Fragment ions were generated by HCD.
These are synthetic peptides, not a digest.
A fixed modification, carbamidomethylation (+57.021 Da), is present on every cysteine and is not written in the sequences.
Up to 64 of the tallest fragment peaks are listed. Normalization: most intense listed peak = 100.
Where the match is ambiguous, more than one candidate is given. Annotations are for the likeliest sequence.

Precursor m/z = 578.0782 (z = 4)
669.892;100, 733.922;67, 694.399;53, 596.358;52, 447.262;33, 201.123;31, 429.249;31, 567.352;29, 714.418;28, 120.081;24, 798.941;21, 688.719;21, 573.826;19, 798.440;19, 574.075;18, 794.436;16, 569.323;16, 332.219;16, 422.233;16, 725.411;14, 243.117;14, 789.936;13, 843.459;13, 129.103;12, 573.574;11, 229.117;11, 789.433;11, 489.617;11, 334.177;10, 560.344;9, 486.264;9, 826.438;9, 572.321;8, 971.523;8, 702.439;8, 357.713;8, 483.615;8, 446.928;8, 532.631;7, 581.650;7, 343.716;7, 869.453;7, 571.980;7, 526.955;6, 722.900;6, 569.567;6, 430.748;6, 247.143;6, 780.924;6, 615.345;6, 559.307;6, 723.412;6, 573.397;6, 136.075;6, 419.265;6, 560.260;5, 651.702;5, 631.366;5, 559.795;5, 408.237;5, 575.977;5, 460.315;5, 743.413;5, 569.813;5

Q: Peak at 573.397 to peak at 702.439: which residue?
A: The two peaks differ by 129.042; this matches glutamate (E), residue mass 129.043.

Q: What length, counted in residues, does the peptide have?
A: Residues: 19.

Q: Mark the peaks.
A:
  460.315 y4+
  573.397 y5+
  702.439 y6+
  596.358 y10++
  669.892 y11++
  446.928 y11+++
  733.922 y12++
  489.617 y12+++
  798.440 y13++
  532.631 y13+++
  581.650 y14+++
  651.702 y16+++
  694.399 y17+++
  229.117 b2+
  567.352 b5+
  714.418 b6+
  357.713 b6++
  843.459 b7+
  422.233 b7++
  971.523 b8+
  486.264 b8++
  559.795 b9++
  722.900 b12++
  129.103 y1-H2O+
  725.411 y12-NH3++
  789.433 y13-H2O++
  789.936 y13-NH3++
  826.438 b7-NH3+
  201.123 a2+
  573.574 prec-H2O++++
  573.826 prec-NH3++++
  120.081 imm. F
  136.075 imm. Y
  574.075 prec-NH3++++ isotope
  798.941 y13++ isotope

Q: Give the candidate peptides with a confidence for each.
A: {"DLKPLFEQFGRIYELTVLK": "very high"}

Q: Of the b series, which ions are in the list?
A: b2, b5, b6, b7, b8, b9 and b12.

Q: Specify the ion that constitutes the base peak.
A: It is y11++ at m/z 669.892: the last 11 residues (FGRIYELTVLK), charge 2+.